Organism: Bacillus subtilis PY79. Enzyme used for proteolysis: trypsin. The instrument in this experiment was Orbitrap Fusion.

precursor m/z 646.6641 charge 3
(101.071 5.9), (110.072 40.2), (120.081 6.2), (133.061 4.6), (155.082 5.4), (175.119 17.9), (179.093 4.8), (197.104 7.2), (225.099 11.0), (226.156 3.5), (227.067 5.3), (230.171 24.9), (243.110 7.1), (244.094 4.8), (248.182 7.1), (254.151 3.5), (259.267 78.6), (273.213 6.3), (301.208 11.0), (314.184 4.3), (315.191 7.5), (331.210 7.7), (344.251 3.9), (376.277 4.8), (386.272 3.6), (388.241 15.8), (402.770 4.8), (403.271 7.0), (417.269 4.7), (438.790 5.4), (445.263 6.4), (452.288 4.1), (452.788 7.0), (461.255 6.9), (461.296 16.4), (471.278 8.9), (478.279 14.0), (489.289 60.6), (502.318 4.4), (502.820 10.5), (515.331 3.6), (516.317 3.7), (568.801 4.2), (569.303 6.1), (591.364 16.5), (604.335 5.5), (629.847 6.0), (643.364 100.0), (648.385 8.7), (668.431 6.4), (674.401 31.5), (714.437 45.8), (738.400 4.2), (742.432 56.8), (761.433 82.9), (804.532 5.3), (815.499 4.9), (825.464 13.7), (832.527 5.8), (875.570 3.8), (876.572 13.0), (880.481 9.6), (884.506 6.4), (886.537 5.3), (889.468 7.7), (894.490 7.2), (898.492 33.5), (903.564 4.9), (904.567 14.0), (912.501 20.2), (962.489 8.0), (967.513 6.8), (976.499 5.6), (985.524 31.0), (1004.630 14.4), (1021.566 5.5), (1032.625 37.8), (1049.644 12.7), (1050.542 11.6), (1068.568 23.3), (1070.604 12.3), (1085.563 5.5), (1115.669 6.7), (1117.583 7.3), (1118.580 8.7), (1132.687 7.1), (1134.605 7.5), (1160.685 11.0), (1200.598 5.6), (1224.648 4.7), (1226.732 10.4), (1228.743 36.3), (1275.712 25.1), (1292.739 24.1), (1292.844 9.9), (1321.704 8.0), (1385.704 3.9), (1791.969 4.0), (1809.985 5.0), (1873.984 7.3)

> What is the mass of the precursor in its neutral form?
M = (m/z − 1.00728) × 3 = 1936.970 Da.

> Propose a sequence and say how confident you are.
[TMT6plex]-ASTPGVM[Oxidation]SHSM[Oxidation]IFGVR - 0.99

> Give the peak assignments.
[(110.072, "imm(H)"), (120.081, "imm(F)"), (175.119, "y1"), (230.171, "cleaved tag"), (254.151, "int(PGV)"), (273.213, "a1"), (301.208, "b1"), (314.184, "y3-NH3"), (331.210, "y3"), (388.241, "b2"), (461.255, "y4-NH3"), (461.296, "a3"), (471.278, "b3-H2O"), (478.279, "y4"), (489.289, "b3"), (591.364, "y5"), (643.364, "b5"), (674.401, "y6-CH4SO"), (714.437, "a6"), (738.400, "y6"), (742.432, "b6"), (761.433, "y7-CH4SO"), (825.464, "b7-CH4SO"), (889.468, "b7"), (898.492, "y8-CH4SO"), (912.501, "b8-CH4SO"), (962.489, "y8"), (976.499, "b8"), (985.524, "y9-CH4SO"), (1200.598, "b10"), (1385.704, "y13-CH4SO")]